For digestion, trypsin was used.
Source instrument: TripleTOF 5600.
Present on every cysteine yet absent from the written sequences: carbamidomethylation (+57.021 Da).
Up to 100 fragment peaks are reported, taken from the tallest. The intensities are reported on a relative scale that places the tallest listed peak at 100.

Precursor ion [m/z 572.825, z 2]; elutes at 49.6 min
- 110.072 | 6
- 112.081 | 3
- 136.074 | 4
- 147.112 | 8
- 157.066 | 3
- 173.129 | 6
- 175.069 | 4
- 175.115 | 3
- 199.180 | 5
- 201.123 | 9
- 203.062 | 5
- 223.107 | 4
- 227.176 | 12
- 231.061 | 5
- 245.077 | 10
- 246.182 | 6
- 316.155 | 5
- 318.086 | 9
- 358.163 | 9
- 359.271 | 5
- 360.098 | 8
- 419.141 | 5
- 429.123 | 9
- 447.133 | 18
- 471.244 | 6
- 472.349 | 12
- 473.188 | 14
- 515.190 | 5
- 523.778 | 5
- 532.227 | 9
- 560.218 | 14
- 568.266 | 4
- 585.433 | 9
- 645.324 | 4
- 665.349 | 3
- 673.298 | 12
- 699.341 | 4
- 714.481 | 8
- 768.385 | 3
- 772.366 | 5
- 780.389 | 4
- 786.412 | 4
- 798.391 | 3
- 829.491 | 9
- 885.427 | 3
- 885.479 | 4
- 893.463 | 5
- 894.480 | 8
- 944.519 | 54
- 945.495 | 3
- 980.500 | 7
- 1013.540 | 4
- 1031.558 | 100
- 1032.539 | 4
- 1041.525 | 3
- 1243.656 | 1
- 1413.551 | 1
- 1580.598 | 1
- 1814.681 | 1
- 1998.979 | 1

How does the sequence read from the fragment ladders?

With m/z 572.825 and charge 2+, the precursor has a neutral mass of 1143.635 Da.

y-ion ladder, read starting at the C-terminus, from H2O plus a proton (19.018):
y1 147.112: +128.094 = K
y2 246.182: +99.070 = V
y3 359.271: +113.089 = L/I
y4 472.349: +113.078 = L/I
y5 585.433: +113.084 = L/I
y6 714.481: +129.048 = E
y7 829.491: +115.010 = D
y8 944.519: +115.028 = D
y9 1031.558: +87.039 = S
End of the y ladder to MH+: 113.08 = L/I

b ladder, starting at 1.007 for a proton, read from the N-terminus:
b2 201.123: +200.116 = a gap, perhaps L/I + S, or T + V
b3 316.155: +115.032 = D
b5 560.218: +244.063 = a gap, perhaps D + E
b6 673.298: +113.080 = L/I

The spectrum matches ISDDEIILVK, whose calculated mass is 1143.639 Da. The ladders do not distinguish L from I.

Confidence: firm, 99%
Explained peaks:
147.112 y1
173.129 a2
199.180 internal II-CO
201.123 b2
227.176 internal II
231.061 internal DD
245.077 internal DE
246.182 y2
316.155 b3
358.163 internal DEI
359.271 y3
447.133 internal SDDE
471.244 internal DEII
472.349 y4
473.188 internal DDEI
532.227 a5
560.218 b5
585.433 y5
673.298 b6
714.481 y6
768.385 b7-H2O
829.491 y7
944.519 y8
1013.540 y9-H2O
1031.558 y9